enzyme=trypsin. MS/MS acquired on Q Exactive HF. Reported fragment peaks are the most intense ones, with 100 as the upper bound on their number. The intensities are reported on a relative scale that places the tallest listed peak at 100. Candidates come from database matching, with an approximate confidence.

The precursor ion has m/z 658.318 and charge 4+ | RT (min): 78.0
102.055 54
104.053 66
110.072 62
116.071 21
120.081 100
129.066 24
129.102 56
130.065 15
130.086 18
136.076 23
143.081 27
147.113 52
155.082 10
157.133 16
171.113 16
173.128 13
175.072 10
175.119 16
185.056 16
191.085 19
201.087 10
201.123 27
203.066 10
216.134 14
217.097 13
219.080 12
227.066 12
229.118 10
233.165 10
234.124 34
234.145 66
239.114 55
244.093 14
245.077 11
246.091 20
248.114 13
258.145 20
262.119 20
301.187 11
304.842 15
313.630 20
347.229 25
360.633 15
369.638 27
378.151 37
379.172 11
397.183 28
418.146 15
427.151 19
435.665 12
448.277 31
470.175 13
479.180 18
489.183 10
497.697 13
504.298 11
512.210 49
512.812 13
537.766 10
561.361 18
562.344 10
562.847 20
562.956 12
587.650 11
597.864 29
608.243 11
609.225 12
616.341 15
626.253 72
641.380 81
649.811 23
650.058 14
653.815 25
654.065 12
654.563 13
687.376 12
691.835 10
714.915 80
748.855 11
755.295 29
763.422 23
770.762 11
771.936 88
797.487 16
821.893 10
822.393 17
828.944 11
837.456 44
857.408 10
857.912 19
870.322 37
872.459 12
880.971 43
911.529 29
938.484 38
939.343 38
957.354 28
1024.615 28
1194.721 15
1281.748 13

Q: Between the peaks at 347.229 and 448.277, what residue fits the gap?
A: Difference 101.048, in line with threonine (T) (residue mass 101.048).

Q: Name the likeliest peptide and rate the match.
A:
1. HTASDNEDSMNFSAVLNHVLTISK (confidence 99%)

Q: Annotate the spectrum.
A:
- 102.055: imm. E
- 104.053: imm. M
- 110.072: imm. H
- 120.081: imm. F
- 129.102: y1-18
- 130.086: y1-17
- 147.113: y1
- 171.113: int. AV
- 173.128: int. IS-28
- 175.072: int. SD-28
- 185.056: int. SD-18
- 191.085: int. SM-28
- 201.123: int. IS
- 203.066: int. SD
- 216.134: y2-18
- 219.080: int. SM
- 227.066: int. ED-18
- 234.124: int. NF-28
- 234.145: y2
- 239.114: b2
- 244.093: int. NE
- 245.077: int. ED
- 246.091: int. MN
- 258.145: int. SAV
- 262.119: int. NF
- 313.630: b6^2
- 347.229: y3
- 369.638: b7-17^2
- 378.151: b7^2
- 379.172: b4-18
- 397.183: b4
- 427.151: b8-17^2
- 435.665: b8^2
- 448.277: y4
- 470.175: b9-18^2
- 479.180: b9^2
- 504.298: y9-17^2
- 512.210: b5
- 512.812: y9^2
- 561.361: y5
- 562.344: y10^2
- 587.650: y16^3
- 597.864: y11^2
- 608.243: b6-18
- 609.225: b6-17
- 626.253: b6
- 641.380: y12^2
- 653.815: precursor-18^4
- 654.065: precursor-17^4
- 714.915: y13^2
- 755.295: b7
- 763.422: y14-17^2
- 771.936: y14^2
- 797.487: y7
- 828.944: y15-17^2
- 837.456: y15^2
- 870.322: b8
- 872.459: y16-17^2
- 880.971: y16^2
- 911.529: y8
- 938.484: y17^2
- 939.343: b9-18
- 957.354: b9
- 1024.615: y9
- 1194.721: y11
- 1281.748: y12

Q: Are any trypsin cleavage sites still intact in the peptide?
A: There are none.

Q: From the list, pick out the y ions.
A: y1, y2, y3, y4, y5, y7, y8, y9, y10, y11, y12, y13, y14, y15, y16 and y17.

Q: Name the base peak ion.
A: m/z 120.081 = imm. F; the immonium ion of phenylalanine.